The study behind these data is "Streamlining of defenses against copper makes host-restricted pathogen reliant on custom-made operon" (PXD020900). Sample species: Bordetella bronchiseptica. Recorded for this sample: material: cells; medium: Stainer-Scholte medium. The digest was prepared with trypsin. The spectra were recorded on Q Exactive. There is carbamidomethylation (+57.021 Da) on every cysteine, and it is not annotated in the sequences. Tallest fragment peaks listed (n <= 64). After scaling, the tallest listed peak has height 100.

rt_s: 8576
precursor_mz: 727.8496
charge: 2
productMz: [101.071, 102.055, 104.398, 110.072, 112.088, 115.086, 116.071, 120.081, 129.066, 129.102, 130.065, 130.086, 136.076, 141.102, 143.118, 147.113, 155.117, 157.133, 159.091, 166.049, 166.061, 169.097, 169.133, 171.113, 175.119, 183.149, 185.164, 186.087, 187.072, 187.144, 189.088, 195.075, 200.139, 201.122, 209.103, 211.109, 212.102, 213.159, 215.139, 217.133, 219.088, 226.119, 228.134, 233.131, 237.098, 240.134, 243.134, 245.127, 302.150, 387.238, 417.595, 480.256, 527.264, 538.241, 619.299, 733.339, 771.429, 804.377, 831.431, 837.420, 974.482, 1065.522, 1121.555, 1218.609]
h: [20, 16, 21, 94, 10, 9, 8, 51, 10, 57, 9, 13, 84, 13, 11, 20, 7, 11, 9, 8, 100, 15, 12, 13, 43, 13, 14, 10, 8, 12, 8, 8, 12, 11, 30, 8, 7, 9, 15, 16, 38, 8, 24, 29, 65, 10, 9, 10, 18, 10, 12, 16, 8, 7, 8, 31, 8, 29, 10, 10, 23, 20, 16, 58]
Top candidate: [Formyl]-HAPFGLAGGGAGAMGR (prob. 0.85)
Modifications: formylation on the N-terminus; Error: -2.6 ppm; Bond coverage: 9 of 15; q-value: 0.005; Species: Bordetella bronchiseptica; Residues whose order the peaks leave open: G10-G15
Ion assignments:
101.071,AG-CO internal
110.072,imm. H
112.088,imm. R-NH3
120.081,imm. F
129.066,AG internal
141.102,AP-CO internal
143.118,GL-CO internal
166.061,b1
169.097,AP internal
171.113,GL internal
175.119,y1
186.087,AGG internal
209.103,a2
217.133,PF-CO internal
219.088,b2-H2O
237.098,b2
245.127,PF internal
302.150,PFG internal
538.241,b5
619.299,y7
733.339,y9
804.377,y10
974.482,y12
1121.555,y13
1218.609,y14